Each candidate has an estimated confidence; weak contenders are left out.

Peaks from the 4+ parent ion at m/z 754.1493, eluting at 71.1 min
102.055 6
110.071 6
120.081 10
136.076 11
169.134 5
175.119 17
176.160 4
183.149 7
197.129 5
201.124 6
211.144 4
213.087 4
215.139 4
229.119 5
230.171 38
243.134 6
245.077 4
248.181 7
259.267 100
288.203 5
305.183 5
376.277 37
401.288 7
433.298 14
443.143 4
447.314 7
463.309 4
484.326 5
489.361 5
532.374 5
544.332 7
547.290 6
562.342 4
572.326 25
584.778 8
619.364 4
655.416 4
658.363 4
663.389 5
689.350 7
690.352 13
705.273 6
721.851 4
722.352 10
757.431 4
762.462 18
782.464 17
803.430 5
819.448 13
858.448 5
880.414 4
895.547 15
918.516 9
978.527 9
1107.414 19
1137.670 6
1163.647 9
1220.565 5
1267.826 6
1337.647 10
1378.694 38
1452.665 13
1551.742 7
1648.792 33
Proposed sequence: [+229.1629]-NK[+100.0160]PILLEVEPVDEDDTDTEK[+229.1629]R
Estimated confidence: probable, 90%
Matched intensity: 33%; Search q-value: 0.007
Fragment annotation: 102.055 [imm E]; 175.119 [y1+]; 230.171 [intact tag]; 532.374 [y2+]; 544.332 [a2+]; 547.290 [y7++]; 572.326 [b2+]; 762.462 [y4+]; 782.464 [b4+]; 880.414 [y13-H2O++]; 895.547 [b5+]; 1137.670 [b7+]; 1337.647 [y9+]; 1452.665 [y10+]; 1551.742 [y11+]; 1648.792 [y12+]

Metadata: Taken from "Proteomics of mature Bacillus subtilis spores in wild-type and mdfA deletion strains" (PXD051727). Sample source (organism): Bacillus subtilis PY79. Sample details: strain: PY79; material: mature spores; extract: high pH reversed-phase peptide fraction; fraction: 1. Enzyme used for proteolysis: trypsin. The peptides were measured on Orbitrap Fusion.